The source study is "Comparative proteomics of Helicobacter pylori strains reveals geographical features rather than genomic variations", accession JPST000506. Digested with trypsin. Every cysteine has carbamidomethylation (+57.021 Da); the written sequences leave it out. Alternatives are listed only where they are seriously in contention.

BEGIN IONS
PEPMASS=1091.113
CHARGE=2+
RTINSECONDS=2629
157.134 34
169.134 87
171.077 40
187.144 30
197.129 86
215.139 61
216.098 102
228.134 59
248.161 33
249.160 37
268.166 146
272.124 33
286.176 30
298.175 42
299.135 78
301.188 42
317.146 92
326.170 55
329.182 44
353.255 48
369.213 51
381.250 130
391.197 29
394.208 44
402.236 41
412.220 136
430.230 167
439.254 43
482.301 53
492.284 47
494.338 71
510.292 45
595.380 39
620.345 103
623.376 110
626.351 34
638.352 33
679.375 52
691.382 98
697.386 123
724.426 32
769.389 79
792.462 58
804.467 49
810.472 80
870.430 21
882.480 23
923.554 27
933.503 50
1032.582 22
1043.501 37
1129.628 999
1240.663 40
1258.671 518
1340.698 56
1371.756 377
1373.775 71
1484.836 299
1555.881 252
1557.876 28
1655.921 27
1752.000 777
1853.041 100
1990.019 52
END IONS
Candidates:
1) SGAITPVALLEPVEIAGAMITK, 0.99
Modified residues: none | Elemental formula: C98H169N23O30S | Share of listed intensity explained: 84% | Bonds covered: 15 of 21 | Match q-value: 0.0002 | Protein: DNA ligase (ligA, A0AB37UZX3) | Organism: Helicobacter pylori | Observed mass: 2180.211 Da
Ion assignments: 169.134 int(PV-CO); 187.144 int(IT-CO); 197.129 int(PV); 215.139 int(IT); 216.098 b_3; 248.161 y_2; 268.166 int(PVA); 286.176 int(AIT); 298.175 int(TPV); 301.188 a_4; 326.170 int(EPV); 329.182 b_4; 369.213 int(TPVA); 381.250 int(PVAL); 402.236 a_5; 412.220 b_5-H2O; 430.230 b_5; 439.254 int(LEPV); 492.284 y_4; 494.338 int(PVALL); 510.292 int(PVEIA); 620.345 y_6; 623.376 int(PVALLE); 626.351 b_7; 679.375 b_8-H2O; 691.382 y_7; 697.386 b_8; 792.462 b_9-H2O; 804.467 y_8; 810.472 b_9; 923.554 b_10; 933.503 y_9; 1032.582 y_10; 1129.628 y_11; 1240.663 y_12-H2O; 1258.671 y_12; 1371.756 y_13; 1484.836 y_14; 1555.881 y_15; 1752.000 y_17; 1853.041 y_18